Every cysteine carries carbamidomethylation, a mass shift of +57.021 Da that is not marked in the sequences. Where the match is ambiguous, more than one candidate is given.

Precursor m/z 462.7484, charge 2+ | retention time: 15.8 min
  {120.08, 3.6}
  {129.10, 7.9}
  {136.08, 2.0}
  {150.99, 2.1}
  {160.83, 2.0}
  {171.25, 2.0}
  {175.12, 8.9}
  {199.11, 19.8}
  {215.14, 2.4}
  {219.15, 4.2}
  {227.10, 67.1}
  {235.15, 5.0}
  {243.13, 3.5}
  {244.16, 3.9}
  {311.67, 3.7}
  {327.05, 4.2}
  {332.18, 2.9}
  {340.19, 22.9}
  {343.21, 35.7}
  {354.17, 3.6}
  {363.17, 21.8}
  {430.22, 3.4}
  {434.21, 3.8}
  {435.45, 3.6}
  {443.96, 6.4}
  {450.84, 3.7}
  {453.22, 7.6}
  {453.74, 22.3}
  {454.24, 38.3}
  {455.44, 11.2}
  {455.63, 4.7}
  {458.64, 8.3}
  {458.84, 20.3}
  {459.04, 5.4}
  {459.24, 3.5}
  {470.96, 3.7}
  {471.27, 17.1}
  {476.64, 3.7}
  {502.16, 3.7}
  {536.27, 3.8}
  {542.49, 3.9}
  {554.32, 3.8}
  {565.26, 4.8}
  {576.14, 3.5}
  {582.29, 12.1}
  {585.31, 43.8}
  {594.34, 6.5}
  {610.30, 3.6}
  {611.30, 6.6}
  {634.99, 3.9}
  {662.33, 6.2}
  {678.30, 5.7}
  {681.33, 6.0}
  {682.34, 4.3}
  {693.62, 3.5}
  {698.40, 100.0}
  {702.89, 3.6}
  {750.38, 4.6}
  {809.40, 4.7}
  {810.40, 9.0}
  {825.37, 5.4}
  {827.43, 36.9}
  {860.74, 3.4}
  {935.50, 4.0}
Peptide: PELNQPAR
Chance of being right: 0.99
Other contenders: -
Formula: C39H65N13O13
Error: -0.3 ppm
Explained intensity: 58%
Matched peaks: 175.12 -> y1, 199.11 -> a2, 227.10 -> b2, 243.13 -> int(EL), 340.19 -> b3, 343.21 -> y3, 453.74 -> prec-H2O++, 471.27 -> y4, 565.26 -> b5-NH3, 582.29 -> b5, 585.31 -> y5, 698.40 -> y6, 750.38 -> b7, 827.43 -> y7

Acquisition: Method used for fragmentation: HCD. Sample: chemically synthesised peptides.